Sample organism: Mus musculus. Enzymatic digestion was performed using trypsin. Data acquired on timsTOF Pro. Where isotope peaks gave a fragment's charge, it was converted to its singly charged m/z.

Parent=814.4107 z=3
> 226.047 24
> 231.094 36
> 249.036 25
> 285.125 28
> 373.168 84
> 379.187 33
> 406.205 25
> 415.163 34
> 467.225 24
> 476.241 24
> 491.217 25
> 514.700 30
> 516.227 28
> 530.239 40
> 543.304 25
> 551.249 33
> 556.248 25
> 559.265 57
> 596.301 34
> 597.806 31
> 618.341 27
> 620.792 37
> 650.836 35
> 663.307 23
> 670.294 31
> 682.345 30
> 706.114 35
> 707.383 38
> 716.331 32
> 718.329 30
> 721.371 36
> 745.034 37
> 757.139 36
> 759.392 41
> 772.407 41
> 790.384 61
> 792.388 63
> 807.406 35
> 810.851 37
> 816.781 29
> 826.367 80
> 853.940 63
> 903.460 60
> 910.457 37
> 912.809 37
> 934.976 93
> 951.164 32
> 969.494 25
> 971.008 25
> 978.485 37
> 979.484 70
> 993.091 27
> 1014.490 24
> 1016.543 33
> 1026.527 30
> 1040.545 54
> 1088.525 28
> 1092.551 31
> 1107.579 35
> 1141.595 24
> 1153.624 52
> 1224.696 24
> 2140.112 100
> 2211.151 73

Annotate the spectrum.
y3 +VC[Carbamidomethyl]K at 406.205, y6 +QQQ at 790.384, y7 +I at 903.460, y8 +H at 1040.545, y9 +I at 1153.624, y11++ +FL at 707.383, y14++ +YYE at 934.976, y15++ +S at 978.485, y17 +AL at 2140.112, y18 +A at 2211.151, b2 +TE at 231.094, b4 +AA at 373.168, y15-H2O++ at 969.494, y16-NH3++ at 1026.527, b7-H2O at 718.329

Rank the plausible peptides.
TEAALSYYEFLIHIQQQVC[Carbamidomethyl]K
P(correct): 0.99

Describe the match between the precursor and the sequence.
Computed m/z 814.4105, giving +0.2 ppm error.

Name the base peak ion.
The ion y17 accounts for m/z 2140.112: the last 17 residues (ALSYYEFLIHIQQQVCK), charge 1+.

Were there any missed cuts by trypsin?
No missed sites.

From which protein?
SEC24 homolog B, COPII coat complex component (Sec24b, Q80ZX0), residues 1232 to 1251.